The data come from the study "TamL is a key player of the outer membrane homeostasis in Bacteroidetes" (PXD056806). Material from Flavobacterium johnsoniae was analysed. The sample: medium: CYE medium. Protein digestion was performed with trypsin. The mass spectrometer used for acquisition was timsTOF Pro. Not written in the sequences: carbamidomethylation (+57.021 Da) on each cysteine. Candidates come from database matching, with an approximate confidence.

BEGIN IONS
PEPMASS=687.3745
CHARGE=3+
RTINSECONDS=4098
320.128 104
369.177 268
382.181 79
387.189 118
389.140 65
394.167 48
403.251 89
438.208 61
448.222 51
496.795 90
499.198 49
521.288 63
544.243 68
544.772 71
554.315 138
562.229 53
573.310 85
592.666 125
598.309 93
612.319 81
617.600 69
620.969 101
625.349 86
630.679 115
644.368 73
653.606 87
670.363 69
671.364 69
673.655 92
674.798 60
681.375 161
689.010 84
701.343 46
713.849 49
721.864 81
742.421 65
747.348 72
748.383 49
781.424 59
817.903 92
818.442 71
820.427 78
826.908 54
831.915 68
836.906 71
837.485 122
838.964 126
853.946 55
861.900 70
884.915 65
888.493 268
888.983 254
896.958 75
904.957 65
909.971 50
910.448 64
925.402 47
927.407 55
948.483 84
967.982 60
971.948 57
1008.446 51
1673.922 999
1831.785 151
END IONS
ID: EGVTPQEVIDKYDGIIRK (low)
Neutral mass: 2059.102 Da
Fragment assignments:
  369.177 b4-H2O+
  387.189 b4+
  496.795 y8++
  554.315 y9++
  625.349 y16+++
  681.375 prec-H2O+++
  948.483 b17-H2O++
  1673.922 y14+